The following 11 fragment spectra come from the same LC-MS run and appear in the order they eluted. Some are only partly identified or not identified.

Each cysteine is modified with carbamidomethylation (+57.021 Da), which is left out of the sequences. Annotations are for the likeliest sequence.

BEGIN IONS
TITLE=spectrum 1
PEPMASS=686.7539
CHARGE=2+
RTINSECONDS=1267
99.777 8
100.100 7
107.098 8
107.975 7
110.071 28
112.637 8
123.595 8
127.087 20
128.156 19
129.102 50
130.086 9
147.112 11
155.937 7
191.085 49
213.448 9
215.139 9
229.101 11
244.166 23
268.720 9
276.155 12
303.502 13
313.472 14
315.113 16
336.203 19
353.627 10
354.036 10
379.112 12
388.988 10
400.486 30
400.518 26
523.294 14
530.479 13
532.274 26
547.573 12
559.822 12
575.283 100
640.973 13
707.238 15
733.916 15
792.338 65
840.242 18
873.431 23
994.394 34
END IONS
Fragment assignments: 147.112 y(1) | 276.155 y(2) | 575.283 y(5) | 792.338 y(7) | 994.394 y(9) | 379.112 b(3) | 129.102 y(1)-H2O | 130.086 y(1)-NH3 | 315.113 b(3)-CH4SO | 191.085 a(2)
Call: M(+15.99)ACSDGCPMAEK
How sure: 0.90

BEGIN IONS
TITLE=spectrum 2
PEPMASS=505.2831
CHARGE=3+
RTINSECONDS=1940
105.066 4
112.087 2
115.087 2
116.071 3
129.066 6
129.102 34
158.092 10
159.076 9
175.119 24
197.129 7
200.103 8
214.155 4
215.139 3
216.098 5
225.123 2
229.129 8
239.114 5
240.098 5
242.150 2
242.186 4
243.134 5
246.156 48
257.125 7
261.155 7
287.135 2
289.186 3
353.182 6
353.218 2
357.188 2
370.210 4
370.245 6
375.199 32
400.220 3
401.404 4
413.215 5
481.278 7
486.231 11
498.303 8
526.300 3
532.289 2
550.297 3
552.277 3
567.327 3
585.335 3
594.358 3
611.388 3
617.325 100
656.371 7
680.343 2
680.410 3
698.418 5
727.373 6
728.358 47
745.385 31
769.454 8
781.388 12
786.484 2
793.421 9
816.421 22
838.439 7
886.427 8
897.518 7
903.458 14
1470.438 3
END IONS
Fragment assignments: 175.119 y(1) | 246.156 y(2) | 375.199 y(3) | 617.325 y(5) | 745.385 y(6) | 816.421 y(7) | 903.458 y(8) | 242.186 b(2) | 370.245 b(3) | 498.303 b(4) | 611.388 b(5) | 698.418 b(6) | 769.454 b(7) | 897.518 b(8) | 158.092 y(1)-NH3 | 229.129 y(2)-NH3 | 357.188 y(3)-H2O | 486.231 y(4)-H2O | 727.373 y(6)-H2O | 728.358 y(6)-NH3 | 886.427 y(8)-NH3 | 353.218 b(3)-NH3 | 481.278 b(4)-NH3 | 594.358 b(5)-NH3 | 680.410 b(6)-H2O | 159.076 internal SA | 200.103 internal AQ | 214.155 internal QL-CO | 215.139 internal LE-CO | 225.123 internal LE-H2O | 242.150 internal QL | 243.134 internal LE | 257.125 internal QQ | 287.135 internal SAQ | 370.210 internal QQL | 400.220 internal QLSA | 112.087 imm. R-NH3
Call: IKQQLSAQLEEAR
How sure: 0.95

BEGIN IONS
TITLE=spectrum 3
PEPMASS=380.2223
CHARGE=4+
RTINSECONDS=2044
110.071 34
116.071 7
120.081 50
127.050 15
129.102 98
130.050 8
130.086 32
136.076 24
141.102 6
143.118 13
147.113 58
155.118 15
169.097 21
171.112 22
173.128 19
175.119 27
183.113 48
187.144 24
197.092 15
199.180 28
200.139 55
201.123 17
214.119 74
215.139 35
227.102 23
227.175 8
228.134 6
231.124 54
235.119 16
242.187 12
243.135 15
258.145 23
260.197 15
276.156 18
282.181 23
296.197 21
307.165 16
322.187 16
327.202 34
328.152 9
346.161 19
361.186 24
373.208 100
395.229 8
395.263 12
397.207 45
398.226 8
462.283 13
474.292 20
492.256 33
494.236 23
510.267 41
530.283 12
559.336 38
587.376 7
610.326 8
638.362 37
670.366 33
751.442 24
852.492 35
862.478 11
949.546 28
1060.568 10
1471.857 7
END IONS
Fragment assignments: 147.113 y(1) | 276.156 y(2) | 373.208 y(3) | 510.267 y(4) | 638.362 y(5) | 751.442 y(6) | 852.492 y(7) | 949.546 y(8) | 214.119 b(2) | 327.202 b(3) | 129.102 y(1)-H2O | 130.086 y(1)-NH3 | 258.145 y(2)-H2O | 492.256 y(4)-H2O | 197.092 b(2)-NH3 | 328.152 internal EPT | 110.071 imm. H
Call: VNLLEPTIKHPEK
How sure: 0.99

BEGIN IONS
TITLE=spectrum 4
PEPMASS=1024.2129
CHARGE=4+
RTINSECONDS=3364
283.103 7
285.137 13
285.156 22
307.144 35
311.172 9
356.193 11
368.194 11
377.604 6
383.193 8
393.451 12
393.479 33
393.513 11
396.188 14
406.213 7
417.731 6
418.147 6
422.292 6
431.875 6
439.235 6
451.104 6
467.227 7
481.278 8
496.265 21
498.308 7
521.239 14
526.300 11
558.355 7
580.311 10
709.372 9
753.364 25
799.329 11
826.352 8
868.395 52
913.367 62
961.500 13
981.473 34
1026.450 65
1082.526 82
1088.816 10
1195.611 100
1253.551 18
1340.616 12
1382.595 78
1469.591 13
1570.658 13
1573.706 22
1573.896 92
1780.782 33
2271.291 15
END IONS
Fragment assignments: 307.144 y(2) | 406.213 y(3) | 521.239 y(4) | 799.329 y(6) | 913.367 y(7) | 1026.450 y(8) | 1340.616 y(11) | 1780.782 y(16) | 285.156 b(3) | 356.193 b(4) | 526.300 b(6) | 396.188 b(5)-NH3 | 580.311 b(7)-NH3
Call: GLNAGLAFPTGCSINHCAAHYTPNGGDNTVLNYDDVCK
How sure: 0.90

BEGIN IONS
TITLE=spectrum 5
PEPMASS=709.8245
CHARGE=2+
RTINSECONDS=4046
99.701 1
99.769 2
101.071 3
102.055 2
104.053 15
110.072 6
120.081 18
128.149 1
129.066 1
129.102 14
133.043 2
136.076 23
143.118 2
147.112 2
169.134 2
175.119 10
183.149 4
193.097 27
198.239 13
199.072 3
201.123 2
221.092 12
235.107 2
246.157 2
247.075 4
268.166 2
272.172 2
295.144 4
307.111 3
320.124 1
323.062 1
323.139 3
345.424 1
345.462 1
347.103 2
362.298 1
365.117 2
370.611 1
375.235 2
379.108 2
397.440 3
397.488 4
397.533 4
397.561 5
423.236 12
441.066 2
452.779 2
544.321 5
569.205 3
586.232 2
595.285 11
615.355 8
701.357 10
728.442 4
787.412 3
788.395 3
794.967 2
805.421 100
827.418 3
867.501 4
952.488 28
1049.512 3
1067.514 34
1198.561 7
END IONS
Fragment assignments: 175.119 y(1) | 423.236 y(3) | 595.285 y(5) | 805.421 y(7) | 952.488 y(8) | 1067.514 y(9) | 1198.561 y(10) | 221.092 b(2) | 787.412 y(7)-H2O | 788.395 y(7)-NH3 | 1049.512 y(9)-H2O | 193.097 a(2) | 247.075 internal MD | 268.166 internal PLG | 104.053 imm. M | 120.081 imm. F | 136.076 imm. Y
Call: GYMDFPLGDTFR
How sure: 0.99

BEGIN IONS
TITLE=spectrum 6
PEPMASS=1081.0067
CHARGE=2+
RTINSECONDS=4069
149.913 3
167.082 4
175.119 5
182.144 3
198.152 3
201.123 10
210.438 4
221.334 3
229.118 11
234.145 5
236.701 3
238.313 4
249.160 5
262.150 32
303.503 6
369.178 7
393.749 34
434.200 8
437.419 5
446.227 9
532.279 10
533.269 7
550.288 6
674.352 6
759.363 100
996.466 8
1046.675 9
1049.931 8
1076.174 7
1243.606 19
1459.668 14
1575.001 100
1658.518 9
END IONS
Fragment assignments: 175.119 y(1) | 262.150 y(2) | 434.200 y(4) | 533.269 y(5) | 759.363 y(7) | 1243.606 y(11) | 229.118 b(2) | 369.178 b(4)-H2O | 201.123 a(2)
Call: DLASVSESEWNALPEVGDSR
How sure: 0.90

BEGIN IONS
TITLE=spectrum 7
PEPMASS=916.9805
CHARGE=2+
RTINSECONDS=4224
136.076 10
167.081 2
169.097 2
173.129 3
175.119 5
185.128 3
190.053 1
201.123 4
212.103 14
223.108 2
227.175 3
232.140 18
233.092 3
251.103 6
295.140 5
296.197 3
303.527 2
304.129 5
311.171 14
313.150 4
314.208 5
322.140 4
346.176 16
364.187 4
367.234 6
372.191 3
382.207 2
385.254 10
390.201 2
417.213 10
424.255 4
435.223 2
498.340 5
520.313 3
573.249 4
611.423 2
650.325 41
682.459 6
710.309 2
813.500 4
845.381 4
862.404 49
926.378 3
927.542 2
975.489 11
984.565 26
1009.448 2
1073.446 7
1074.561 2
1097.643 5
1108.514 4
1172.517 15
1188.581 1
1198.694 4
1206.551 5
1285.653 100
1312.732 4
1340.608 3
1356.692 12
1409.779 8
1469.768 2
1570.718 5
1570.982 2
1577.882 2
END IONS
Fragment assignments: 175.119 y(1) | 232.140 y(2) | 650.325 y(6) | 862.404 y(8) | 975.489 y(9) | 1074.561 y(10) | 1285.653 y(12) | 1356.692 y(13) | 1469.768 y(14) | 251.103 b(2) | 364.187 b(3) | 845.381 y(8)-NH3 | 233.092 b(2)-H2O | 346.176 b(3)-H2O | 223.108 a(2) | 169.097 internal AP | 173.129 internal SI-CO | 185.128 internal LA | 201.123 internal SI | 212.103 internal PN | 227.175 internal IL | 296.197 internal SIL-H2O | 311.171 internal PNV | 314.208 internal SIL | 382.207 internal APNV | 424.255 internal PNVI | 136.076 imm. Y
Call: YSILAPNVIPDGFVDGR
How sure: 0.99

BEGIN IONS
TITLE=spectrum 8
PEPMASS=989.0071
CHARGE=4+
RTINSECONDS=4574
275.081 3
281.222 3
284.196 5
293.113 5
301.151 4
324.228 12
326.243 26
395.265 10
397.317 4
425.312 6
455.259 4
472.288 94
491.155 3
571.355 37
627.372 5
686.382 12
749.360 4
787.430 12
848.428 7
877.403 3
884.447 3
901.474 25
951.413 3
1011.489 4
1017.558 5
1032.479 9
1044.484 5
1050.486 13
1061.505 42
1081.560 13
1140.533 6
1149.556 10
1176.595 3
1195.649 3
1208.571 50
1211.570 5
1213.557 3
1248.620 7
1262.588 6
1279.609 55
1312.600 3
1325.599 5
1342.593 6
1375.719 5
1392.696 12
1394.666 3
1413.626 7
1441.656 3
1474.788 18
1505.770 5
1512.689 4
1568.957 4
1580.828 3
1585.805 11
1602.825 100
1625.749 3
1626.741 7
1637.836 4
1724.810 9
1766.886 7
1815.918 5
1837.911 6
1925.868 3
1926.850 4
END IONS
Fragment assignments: 472.288 y(4) | 571.355 y(5) | 686.382 y(6) | 787.430 y(7) | 901.474 y(8) | 1061.505 y(9) | 1208.571 y(10) | 1279.609 y(11) | 1392.696 y(12) | 1505.770 y(13) | 1602.825 y(14) | 326.243 b(3) | 425.312 b(4) | 627.372 b(6) | 1375.719 b(13) | 1474.788 b(14) | 1766.886 b(16) | 455.259 y(4)-NH3 | 884.447 y(8)-NH3 | 1044.484 y(9)-NH3 | 1262.588 y(11)-NH3 | 1585.805 y(14)-NH3 | 1011.489 b(19)-NH3²⁺ | 397.317 a(4) | 275.081 internal CN | 293.113 internal YE | 301.151 internal NSV | 324.228 internal PLI | 395.265 internal PLIA | 491.155 internal CNTD
Call: LLVVSDPLSDHQAVYEANSVNVPLIAFCNTDVPLSR
How sure: 0.99

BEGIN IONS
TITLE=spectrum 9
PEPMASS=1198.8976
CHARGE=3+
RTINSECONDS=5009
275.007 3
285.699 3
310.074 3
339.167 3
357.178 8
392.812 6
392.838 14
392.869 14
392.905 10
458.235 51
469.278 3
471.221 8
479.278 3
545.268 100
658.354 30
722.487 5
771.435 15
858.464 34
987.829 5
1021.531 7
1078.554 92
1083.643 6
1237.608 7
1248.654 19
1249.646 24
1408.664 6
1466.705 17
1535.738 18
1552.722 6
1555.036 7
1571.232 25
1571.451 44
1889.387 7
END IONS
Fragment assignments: 458.235 y(4) | 545.268 y(5) | 658.354 y(6) | 771.435 y(7) | 858.464 y(8) | 1021.531 y(9) | 1078.554 y(10) | 1248.654 y(12) | 1408.664 y(13) | 1552.722 y(15) | 471.221 b(4) | 1535.738 b(14) | 339.167 internal LNE-H2O | 357.178 internal LNE | 1249.646 y(12) iso1
Call: NLNELGMELLHEAAFGTSDSGCGLGYSLISPADR
How sure: 0.85

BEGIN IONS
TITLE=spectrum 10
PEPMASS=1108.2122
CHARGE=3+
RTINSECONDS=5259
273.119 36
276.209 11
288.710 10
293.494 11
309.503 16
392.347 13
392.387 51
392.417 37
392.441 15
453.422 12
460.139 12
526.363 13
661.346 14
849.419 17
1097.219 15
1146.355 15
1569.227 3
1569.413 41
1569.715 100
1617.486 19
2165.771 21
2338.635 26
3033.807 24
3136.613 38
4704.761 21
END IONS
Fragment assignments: 661.346 y(6) | 849.419 y(8) | 273.119 b(3)
Call: NTGIICTIGPACRTVEMLQNMITSGMNIAR
How sure: 0.60

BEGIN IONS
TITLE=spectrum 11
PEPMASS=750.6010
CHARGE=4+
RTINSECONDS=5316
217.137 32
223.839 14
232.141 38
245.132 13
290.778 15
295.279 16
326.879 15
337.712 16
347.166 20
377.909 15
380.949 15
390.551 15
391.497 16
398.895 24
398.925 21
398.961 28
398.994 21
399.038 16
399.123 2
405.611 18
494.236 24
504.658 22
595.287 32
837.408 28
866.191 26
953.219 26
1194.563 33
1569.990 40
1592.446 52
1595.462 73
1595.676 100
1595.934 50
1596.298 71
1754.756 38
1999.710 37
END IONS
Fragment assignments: 232.141 y(2) | 347.166 y(3) | 494.236 y(4) | 595.287 y(5) | 837.408 y(7) | 1194.563 y(10) | 245.132 b(2) | 217.137 a(2)
Call: MIIGDEELDQSFELGQEVEELTFDGR
How sure: 0.90

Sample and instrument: The origin of the sample is Schistosoma mansoni. Experimental condition: material: esophageal fragment; time: adult, 45 days after mouse infection. The protease used was trypsin.